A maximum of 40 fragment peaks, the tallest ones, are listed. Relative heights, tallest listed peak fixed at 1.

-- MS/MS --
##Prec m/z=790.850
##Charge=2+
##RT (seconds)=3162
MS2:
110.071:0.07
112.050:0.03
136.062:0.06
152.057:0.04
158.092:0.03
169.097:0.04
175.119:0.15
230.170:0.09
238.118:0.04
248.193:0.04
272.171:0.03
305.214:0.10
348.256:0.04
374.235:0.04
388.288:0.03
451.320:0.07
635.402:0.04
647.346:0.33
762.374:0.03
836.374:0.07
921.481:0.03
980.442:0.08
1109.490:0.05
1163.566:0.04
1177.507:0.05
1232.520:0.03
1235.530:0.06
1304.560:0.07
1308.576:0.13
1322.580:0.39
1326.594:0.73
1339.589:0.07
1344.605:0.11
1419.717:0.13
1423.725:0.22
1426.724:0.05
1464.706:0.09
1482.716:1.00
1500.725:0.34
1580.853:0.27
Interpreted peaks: 158.092 y1-17; 175.119 y1; 305.214 intact tag; 647.346 y7; 762.374 y8; 836.374 b5-98; 980.442 y10; 1109.490 y11
Hits:
1) (+304.21)-S(+79.97)ESMDSGAGSIR, 0.90
PTMs: a TMTpro tag on the N-terminus and phosphorylation on S1 | Molecular formula: C53[13C]7H103N16[15N]2O27PS | Theoretical neutral mass: 1579.6874 Da | Measured neutral mass: 1579.685 Da | Cleavage: one end was not made by the enzyme | Residues whose order the peaks leave open: S3-M4, S6-I11

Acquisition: Material from Rattus norvegicus was analysed. Experimental condition: material: hippocampus; time: aged (70 weeks old at start); extract: phosphopeptide enrichment; tmt mix: ethanol gavage and water gavage rats; fraction: 11. Cleavage enzyme: trypsin. The experiment used Q Exactive HF as its mass spectrometer.